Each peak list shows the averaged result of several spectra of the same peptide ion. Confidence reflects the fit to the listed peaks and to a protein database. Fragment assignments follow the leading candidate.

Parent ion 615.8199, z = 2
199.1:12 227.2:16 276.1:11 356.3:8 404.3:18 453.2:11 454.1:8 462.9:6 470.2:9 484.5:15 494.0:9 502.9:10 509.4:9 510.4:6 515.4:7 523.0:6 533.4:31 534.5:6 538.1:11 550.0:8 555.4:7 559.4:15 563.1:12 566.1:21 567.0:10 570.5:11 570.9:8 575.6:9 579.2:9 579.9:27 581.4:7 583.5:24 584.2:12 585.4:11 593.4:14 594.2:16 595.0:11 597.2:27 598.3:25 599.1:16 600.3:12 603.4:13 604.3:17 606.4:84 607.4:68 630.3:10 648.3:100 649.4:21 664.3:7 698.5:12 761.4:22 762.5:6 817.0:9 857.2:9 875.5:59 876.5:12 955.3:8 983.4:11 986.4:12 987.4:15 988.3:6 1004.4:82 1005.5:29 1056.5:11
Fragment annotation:
227.2  b2
276.1  y2
356.3  b3
404.3  y3
453.2  b4-NH3
470.2  b4
502.9  y8++
515.4  y4-H2O
533.4  y4
534.5  y4 isotope
555.4  a5
559.4  y9++
583.5  b5
606.4  precursor-H2O++
630.3  y5-H2O
648.3  y5
649.4  y5 isotope
698.5  b6
761.4  y6
762.5  y6 isotope
875.5  y7
876.5  y7 isotope
1004.4  y8
1005.5  y8 isotope
1056.5  b9
Match: ILENLDEQTR [0.99]
Mods: none
Elemental formula: C51H87N15O20
Calculated monoisotopic mass: 1229.6252 Da
Explained intensity: 54%
Protein match: Peroxisomal membrane protein pex14 (pex14, O60065)
Species: Schizosaccharomyces pombe
Order not shown by the fragments: none

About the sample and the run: Derived from Schizosaccharomyces pombe. Fragmentation type: CID. Fragment m/z values are accurate only to about 0.5.